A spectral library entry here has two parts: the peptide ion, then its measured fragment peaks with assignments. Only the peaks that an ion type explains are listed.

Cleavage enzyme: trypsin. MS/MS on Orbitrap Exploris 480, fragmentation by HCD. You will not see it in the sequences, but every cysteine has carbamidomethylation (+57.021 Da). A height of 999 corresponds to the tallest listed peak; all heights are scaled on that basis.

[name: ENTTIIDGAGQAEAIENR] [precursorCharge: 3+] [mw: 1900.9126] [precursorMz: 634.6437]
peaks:
158.092[123] y1-NH3
175.118[999] y1
186.087[358] internal GAG
226.082[151] b2-H2O
286.138[112] internal IDG
289.162[339] y2
327.127[113] b3-H2O
418.202[415] y3
428.175[267] b4-H2O
531.286[384] y4
541.257[242] b5-H2O
559.268[112] b5
602.322[779] y5
731.364[750] y6
802.400[860] y7
930.462[118] y8
970.460[109] y9-NH3
987.481[258] y9
988.485[265] y9 M+1
1230.559[107] y12
Estimated probability: 0.99

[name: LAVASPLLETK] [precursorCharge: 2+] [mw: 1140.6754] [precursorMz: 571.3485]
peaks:
129.102[999] y1-H2O
130.086[134] y1-NH3
147.112[246] y1
157.133[447] a2
185.128[586] b2
284.195[158] b3
700.423[203] y6
787.452[183] y7
858.488[247] y8
957.558[141] y9
Estimated probability: 0.90

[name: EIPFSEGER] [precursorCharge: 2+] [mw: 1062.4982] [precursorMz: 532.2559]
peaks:
120.080[264] imm(F)
159.076[73] internal EG-CO
175.118[223] y1
187.070[63] internal EG
215.138[996] a2
217.081[44] internal SE
217.132[537] internal PF-CO
225.122[52] b2-H2O
243.133[135] b2
245.127[184] internal PF
332.158[43] internal PFS
361.181[163] y3
402.186[69] y7-H2O++
411.190[560] y7++
490.221[74] y4
577.254[821] y5
724.322[645] y6
804.351[52] y7-NH3
821.373[999] y7
Estimated probability: 0.99

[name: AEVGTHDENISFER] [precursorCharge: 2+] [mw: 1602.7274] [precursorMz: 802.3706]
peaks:
110.071[455] imm(H)
120.081[79] imm(F)
173.091[301] a2
175.118[432] y1
201.086[873] b2
201.124[64] internal IS
239.114[75] internal TH
253.092[115] internal HD
300.154[136] b3
304.162[72] y2
451.227[90] y3
538.260[340] y4
567.286[91] a6
573.760[697] y9++
577.273[64] b6-H2O
595.283[81] b6
615.278[79] y10-H2O++
624.283[157] y10++
643.784[101] y11-H2O++
651.343[107] y5
652.792[346] y11++
693.323[128] y12-H2O++
702.327[545] y12++
710.307[110] b7
757.841[99] y13-H2O++
765.387[267] y6
793.364[214] precursor-H2O++
894.427[467] y7
953.397[92] b9
1009.453[999] y8
1146.512[589] y9
1247.561[183] y10
1304.580[550] y11
1403.651[115] y12
Estimated probability: 0.99